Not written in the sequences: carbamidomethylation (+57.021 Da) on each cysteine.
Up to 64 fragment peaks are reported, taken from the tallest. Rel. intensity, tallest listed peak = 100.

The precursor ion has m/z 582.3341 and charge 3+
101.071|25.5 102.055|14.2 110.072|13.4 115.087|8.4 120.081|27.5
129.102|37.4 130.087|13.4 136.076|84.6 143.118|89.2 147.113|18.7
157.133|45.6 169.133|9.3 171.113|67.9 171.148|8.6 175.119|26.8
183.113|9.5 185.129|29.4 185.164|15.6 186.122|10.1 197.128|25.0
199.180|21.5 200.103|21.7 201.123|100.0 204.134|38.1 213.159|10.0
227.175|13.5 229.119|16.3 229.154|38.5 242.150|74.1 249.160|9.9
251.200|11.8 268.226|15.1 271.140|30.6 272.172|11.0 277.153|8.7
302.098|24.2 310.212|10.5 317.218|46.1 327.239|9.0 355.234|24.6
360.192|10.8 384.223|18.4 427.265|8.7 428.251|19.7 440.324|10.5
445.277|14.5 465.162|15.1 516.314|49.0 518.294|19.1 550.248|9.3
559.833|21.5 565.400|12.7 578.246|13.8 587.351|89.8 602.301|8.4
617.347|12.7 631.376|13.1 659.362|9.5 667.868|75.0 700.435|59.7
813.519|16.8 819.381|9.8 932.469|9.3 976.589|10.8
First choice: GLALLN[+0.9840]GEYLLAAQLGK, 99%
Monoisotopic mass: 1743.9771 Da
Share of listed intensity explained: 72%
Cleavages seen: 12 of 16
Organism: Homo sapiens
Residues the ladder does not order: G1-L2, L5-E8
Fragment annotation: 201.123 LN[+0.9840]-CO internal, 587.351 y6, 143.118 a2, 136.076 imm(Y), 242.150 b3, 171.113 b2, 700.435 y7, 516.314 y5, 317.218 y3, 157.133 LA-CO internal, 204.134 y2, 129.102 y1-H2O, 271.140 AAQ internal, 185.129 LA internal, 101.071 imm(Q), 355.234 b4, 302.098 N[+0.9840]GE internal, 200.103 AQ internal, 199.180 LL-CO internal, 428.251 y4-NH3, 147.113 y1, 384.223 LAAQ internal, 813.519 y8, 229.119 LN[+0.9840] internal, 465.162 N[+0.9840]GEY internal, 445.277 y4, 102.055 imm(E), 227.175 LL internal, 130.087 y1-NH3, 976.589 y9, 186.122 y2-H2O, 249.160 YL-CO internal, 932.469 b9, 327.239 a4, 277.153 YL internal, 427.265 y4-H2O

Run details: The origin of the sample is Homo sapiens. enzyme=trypsin. Fragmentation: HCD.